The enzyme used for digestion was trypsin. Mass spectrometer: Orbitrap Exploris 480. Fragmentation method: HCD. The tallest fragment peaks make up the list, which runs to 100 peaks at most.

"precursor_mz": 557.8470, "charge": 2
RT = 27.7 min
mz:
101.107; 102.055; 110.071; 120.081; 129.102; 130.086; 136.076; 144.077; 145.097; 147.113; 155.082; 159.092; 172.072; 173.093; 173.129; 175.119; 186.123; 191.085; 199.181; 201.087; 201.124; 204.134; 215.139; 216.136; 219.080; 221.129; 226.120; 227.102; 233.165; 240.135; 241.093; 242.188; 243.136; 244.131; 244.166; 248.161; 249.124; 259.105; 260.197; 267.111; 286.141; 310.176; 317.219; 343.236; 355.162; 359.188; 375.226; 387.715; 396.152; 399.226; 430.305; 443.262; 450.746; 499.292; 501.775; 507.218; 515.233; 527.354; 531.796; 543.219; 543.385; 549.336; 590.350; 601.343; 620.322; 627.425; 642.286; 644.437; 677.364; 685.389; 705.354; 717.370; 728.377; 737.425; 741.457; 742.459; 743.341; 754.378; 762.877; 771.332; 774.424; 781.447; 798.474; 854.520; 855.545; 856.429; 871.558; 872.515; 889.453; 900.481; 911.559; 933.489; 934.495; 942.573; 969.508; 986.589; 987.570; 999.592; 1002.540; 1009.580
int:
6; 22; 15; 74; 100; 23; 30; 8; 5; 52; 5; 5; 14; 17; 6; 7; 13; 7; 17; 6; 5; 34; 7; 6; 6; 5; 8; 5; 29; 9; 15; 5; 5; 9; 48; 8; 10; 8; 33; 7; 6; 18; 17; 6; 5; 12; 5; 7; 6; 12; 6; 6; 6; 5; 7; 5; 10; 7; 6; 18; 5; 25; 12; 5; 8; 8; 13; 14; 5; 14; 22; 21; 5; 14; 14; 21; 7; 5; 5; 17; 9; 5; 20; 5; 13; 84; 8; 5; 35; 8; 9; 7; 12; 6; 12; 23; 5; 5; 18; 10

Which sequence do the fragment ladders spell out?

The neutral mass calculated from the precursor m/z 557.8470 and charge 2+ is 1113.679 Da.

The y ions, taken from the C-terminus, build up from water plus a proton (19.018):
y1 147.113: +128.095 = K
y2 204.134: +57.021 = G
y3 317.219: +113.085 = L/I
y4 430.305: +113.086 = L/I
y5 543.385: +113.080 = L/I
y6 644.437: +101.052 = T
y8 871.558: +227.121 = possibly A + R, or L/I + N, or Q + V
y9 986.589: +115.031 = D
Difference between MH+ and the last y ion: 128.10 = K

b ladder (N-terminus first), start = proton (1.007):
b2 244.131: +243.124 = possibly D + K, or R + S
b? 685.389: +441.258 = an unassigned stretch
b? 798.474: +113.085 = L/I
b? 911.559: +113.085 = L/I
Going from the last b ion to the whole peptide (MH+ minus water): 185.12 = possibly G + K

These steps get as far as KD[gap 227.121]TLLLGK, leaving the gaps open. Leu and Ile weigh the same, so both are written L.

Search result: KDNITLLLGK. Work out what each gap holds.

The gap of 227.121 is NI, calculated 227.127.
Whole peptide: calculated 1113.676 Da, measured 1113.679.

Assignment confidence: confident, 99%
Peak annotations: {"a1": 101.107, "y1-H2O": 129.102, "y1-NH3": 130.086, "y1": 147.113, "y2-H2O": 186.123, "y2": 204.134, "a2": 216.136, "b2-H2O": 226.120, "b2-NH3": 227.102, "b2": 244.131, "y3": 317.219, "y4": 430.305, "y5": 543.385, "precursor-NH3(2+)": 549.336, "y6": 644.437, "b6": 685.389, "b7-NH3": 781.447, "b7": 798.474, "y8": 871.558, "b8": 911.559, "y9": 986.589}
Probably mixed in: LLDGRWDIK, charge 2, m/z 558.32; its peaks: y2 260.197, y3 375.226, b4 399.226, y6 774.424, b7 856.429, y7 889.453, y8 1002.540